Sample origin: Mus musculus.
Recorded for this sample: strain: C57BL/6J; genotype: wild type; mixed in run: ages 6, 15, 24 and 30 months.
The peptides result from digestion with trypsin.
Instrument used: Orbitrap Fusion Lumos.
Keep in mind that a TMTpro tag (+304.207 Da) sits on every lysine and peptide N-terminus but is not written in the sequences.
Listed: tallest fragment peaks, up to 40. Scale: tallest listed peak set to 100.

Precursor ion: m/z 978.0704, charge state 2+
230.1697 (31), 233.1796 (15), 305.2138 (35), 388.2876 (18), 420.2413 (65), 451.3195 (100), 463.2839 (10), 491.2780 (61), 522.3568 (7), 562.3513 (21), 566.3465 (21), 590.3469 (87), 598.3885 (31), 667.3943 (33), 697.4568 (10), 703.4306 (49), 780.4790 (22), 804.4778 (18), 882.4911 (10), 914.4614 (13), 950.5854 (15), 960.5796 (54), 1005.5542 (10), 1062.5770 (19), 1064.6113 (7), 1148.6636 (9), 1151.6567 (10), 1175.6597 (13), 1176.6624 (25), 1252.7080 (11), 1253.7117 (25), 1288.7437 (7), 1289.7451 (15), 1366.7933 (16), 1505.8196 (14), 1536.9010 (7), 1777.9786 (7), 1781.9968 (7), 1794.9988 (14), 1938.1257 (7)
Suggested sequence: DAVITSNGLLTDK
P(correct): 99%
Mods: only the fixed ones | Formula: C73[13C]14H149N17[15N]4O28 | Monoisotopic mass: 1954.1232 Da | Mass error: +1.6 ppm | Intensity explained: 64% | Bond coverage: 11 of 12 | Stretches of unproven order: S6-N7
Peak annotations: 451.3195 (y1 +K); 566.3465 (y2 +D); 667.3943 (y3 +T); 780.4790 (y4 +L); 950.5854 (y6 +GL); 1151.6567 (y8 +SN); 1252.7080 (y9 +T); 420.2413 (b1 +D); 491.2780 (b2 +A); 590.3469 (b3 +V); 703.4306 (b4 +I); 804.4778 (b5 +T); 1005.5542 (b7 +SN); 1062.5770 (b8 +G); 1175.6597 (b9 +L); 1288.7437 (b10 +L); 463.2839 (a2); 562.3513 (a3); 305.2138 (tag ion)